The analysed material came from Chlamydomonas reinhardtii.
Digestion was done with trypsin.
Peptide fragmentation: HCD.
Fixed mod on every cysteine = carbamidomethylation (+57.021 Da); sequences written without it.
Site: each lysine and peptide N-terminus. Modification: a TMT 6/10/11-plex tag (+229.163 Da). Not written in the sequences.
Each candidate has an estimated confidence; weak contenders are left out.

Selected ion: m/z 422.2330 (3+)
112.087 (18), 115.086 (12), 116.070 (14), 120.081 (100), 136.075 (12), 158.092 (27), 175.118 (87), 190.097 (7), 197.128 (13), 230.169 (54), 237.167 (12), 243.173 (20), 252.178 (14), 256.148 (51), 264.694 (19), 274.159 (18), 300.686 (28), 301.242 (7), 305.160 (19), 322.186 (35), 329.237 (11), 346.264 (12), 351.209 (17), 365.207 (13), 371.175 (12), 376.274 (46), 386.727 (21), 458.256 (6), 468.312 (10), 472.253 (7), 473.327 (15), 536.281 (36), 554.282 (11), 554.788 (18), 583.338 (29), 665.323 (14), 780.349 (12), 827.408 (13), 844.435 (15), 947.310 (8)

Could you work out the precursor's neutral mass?
1263.677 Da, where the mass equals 3 times (m/z − 1.00728).

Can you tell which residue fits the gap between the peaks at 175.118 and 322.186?
Spacing 147.068 -> phenylalanine (F), residue mass 147.068.

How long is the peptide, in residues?
Residue count: 8.

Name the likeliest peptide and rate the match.
VRDEDVFR, secure

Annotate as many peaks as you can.
175.118 -> y1+, 322.186 -> y2+, 536.281 -> y4+, 665.323 -> y5+, 780.349 -> y6+, 329.237 -> b1+, 243.173 -> b2++, 300.686 -> b3++, 365.207 -> b4++, 844.435 -> b5+, 472.253 -> b6++, 158.092 -> y1-NH3+, 305.160 -> y2-NH3+, 468.312 -> b2-NH3+, 583.338 -> b3-NH3+, 827.408 -> b5-NH3+, 301.242 -> a1+, 112.087 -> imm R-NH3, 120.081 -> imm F, 230.169 -> intact tag

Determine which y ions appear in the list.
y1, y2, y4, y5 and y6.

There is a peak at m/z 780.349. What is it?
The peak at m/z 780.349 is assigned to y6+, which represents the last 6 residues (DEDVFR), charge 1+.

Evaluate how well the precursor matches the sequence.
The calculated value is m/z 422.2331, and the resulting error is -0.2 ppm.

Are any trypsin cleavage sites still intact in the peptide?
1, namely after R2.